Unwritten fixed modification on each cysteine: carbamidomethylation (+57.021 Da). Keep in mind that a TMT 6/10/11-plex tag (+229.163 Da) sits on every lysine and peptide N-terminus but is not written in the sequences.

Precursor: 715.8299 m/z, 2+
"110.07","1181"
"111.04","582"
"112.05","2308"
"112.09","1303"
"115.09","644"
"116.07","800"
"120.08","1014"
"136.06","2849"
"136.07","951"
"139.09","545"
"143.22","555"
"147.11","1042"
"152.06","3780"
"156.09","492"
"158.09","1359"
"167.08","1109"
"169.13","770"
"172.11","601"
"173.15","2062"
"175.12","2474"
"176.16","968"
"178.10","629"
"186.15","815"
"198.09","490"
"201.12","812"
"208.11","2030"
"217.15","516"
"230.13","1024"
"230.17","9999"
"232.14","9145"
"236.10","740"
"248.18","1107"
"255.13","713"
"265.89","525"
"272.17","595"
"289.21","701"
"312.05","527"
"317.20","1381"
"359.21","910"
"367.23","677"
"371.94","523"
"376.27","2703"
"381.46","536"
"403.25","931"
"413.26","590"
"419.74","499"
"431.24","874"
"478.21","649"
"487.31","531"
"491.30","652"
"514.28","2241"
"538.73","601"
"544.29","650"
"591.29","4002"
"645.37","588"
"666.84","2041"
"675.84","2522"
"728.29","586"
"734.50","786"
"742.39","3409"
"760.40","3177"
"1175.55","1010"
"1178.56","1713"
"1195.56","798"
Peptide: SNT(ph)LDIMDGR
Estimated confidence: 99%
Mods: phosphorylation on T3 | Monoisotopic mass: 1429.6475 Da | Precursor error: -1.6 ppm | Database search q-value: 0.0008 | From protein: Protein furry homolog-like (FRYL, O94915) | Organism: Homo sapiens | Measured neutral mass: 1429.645 Da | Order not shown by the fragments: T3-D5, M7-D8
Peak labels:
175.12,y1 +R
232.14,y2 +G
478.21,y4 +MD
591.29,y5 +I
317.20,b1 +S
431.24,b2 +N
158.09,y1-NH3
514.28,b3-H3PO4
742.39,b5-H3PO4
289.21,a1
403.25,a2
666.84,p-H3PO4^2+
112.09,imm(R-NH3)
230.17,tag ion

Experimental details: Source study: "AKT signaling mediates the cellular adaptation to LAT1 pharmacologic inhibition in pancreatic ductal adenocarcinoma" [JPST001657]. The sample material stems from Homo sapiens. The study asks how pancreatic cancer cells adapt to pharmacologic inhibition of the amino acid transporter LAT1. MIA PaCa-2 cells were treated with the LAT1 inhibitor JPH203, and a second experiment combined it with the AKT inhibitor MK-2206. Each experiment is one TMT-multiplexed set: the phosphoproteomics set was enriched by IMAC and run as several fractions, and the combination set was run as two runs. Peptides were produced with trypsin as the protease. Spectrometer: Q Exactive.